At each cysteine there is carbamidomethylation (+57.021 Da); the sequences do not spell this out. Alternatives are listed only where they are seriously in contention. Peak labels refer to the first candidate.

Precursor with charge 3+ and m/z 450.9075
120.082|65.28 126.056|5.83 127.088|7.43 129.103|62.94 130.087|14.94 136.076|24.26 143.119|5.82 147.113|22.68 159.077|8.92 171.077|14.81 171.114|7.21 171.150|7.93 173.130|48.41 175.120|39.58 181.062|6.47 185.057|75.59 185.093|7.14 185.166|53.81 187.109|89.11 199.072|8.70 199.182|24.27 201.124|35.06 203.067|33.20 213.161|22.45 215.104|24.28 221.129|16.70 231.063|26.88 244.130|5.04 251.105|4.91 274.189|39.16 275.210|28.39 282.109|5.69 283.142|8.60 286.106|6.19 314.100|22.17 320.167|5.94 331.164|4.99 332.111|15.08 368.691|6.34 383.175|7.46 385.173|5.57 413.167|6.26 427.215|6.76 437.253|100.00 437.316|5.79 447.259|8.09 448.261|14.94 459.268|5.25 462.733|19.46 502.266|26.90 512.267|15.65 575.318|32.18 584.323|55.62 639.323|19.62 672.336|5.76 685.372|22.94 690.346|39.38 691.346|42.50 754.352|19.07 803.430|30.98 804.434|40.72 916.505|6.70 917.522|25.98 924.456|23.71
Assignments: 147.113 is y1, 502.266 is y5, 639.323 is y6, 320.167 is y6^2, 754.352 is y7, 427.215 is y8^2, 924.456 is y9, 462.733 is y9^2, 512.267 is y10^2, 215.104 is b2, 129.103 is y1-18, 130.087 is y1-17, 331.164 is y3-17, 187.109 is a2
Possible identities:
1. DVIVAVDHGPNSK 99%
PTMs: none
Intensity explained: 24%
Bonds covered: 8 of 12
Stretches of unproven order: D1-V2, G9-S12

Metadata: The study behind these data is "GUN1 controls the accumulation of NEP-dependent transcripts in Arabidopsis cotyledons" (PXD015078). Origin (species): Arabidopsis thaliana. The digesting enzyme was trypsin. MS used: Q Exactive.